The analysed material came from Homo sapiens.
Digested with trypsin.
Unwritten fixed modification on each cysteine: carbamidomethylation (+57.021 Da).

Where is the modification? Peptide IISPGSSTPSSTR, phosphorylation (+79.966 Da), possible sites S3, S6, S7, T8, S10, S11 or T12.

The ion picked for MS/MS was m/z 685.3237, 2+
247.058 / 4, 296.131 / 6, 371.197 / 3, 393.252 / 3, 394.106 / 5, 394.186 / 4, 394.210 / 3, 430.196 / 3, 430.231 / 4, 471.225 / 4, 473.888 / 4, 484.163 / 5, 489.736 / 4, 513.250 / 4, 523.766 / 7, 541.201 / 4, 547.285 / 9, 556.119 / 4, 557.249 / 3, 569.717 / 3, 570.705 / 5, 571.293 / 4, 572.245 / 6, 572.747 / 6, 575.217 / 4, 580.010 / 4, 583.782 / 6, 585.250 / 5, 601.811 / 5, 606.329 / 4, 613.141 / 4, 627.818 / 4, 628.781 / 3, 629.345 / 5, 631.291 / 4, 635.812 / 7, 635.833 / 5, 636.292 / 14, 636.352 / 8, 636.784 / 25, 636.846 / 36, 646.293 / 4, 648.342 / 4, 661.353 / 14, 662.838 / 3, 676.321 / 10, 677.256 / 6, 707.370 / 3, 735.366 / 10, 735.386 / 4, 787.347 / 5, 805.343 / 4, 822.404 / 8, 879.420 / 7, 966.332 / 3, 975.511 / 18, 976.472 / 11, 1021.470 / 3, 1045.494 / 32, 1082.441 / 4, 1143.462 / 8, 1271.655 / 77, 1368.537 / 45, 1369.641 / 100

The modification resides on S3; written in full, IIS[Phospho]PGSSTPSSTR. For y8 at 822.404, y9 at 879.420 and y10 at 976.472, S3 gives a match and placement on S6 gives none. y7 at 735.366, y8 at 822.404 and y10 at 976.472: consistent with S3, not with S7. S3, not T8, is consistent with y7 at 735.366, y8 at 822.404 and y10 at 976.472.

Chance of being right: 0.99
Matched peaks:
ion	m/z
y5	547.285
y6	648.342
y7	735.366
y8	822.404
y9	879.420
y10	976.472
y11	1143.462
y11++	572.245
y12++	628.781
y11-H3PO4	1045.494
b4-H3PO4	393.252
b8-H2O	805.343
prec-H2O++	676.321
prec	1369.641
y11++ isotope	572.747